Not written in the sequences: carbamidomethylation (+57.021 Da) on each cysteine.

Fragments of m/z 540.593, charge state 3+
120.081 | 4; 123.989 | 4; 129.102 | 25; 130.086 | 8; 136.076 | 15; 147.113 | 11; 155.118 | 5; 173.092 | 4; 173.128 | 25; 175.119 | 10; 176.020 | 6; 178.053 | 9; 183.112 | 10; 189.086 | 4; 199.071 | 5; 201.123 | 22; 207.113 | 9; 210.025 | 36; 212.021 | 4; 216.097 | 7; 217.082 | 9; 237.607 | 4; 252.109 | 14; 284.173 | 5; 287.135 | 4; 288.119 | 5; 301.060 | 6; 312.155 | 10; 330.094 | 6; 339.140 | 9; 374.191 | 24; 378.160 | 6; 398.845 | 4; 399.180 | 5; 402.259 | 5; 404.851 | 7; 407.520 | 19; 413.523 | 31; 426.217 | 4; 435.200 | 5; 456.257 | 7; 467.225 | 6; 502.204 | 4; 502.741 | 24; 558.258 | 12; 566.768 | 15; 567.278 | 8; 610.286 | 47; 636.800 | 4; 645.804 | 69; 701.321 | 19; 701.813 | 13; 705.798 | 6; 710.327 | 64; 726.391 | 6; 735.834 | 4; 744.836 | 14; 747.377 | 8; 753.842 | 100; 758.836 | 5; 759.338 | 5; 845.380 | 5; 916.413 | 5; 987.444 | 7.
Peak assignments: 173.128: a2, 175.119: y1, 183.112: b2-H2O, 189.086: int. SE-CO, 199.071: int. SE-H2O, 201.123: b2, 216.097: int. SQ, 217.082: int. SE, 287.135: int. ASQ, 288.119: int. SEA, 312.155: b3-H2O, 374.191: y6++, 402.259: y3, 467.225: y8++, 502.741: y9++, 558.258: y10-NH3++, 566.768: y10++, 610.286: y11++, 636.800: y12-H2O++, 645.804: y12++, 701.321: y13-H2O++, 701.813: y13-NH3++, 710.327: y13++, 744.836: y14-H2O++, 747.377: y6, 753.842: y14++, 845.380: y7-NH3, 916.413: y8-NH3, 987.444: y9-NH3
Top hit: LSEASQAADESERAR
Estimated probability: 99%
Modified residues: none; Backbone bonds with an ion: 10 of 14; Measured neutral mass: 1618.757 Da

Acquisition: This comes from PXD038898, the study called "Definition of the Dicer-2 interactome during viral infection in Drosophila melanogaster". The sample was prepared from Drosophila melanogaster. The peptides result from digestion with trypsin. The instrument used was Q Exactive.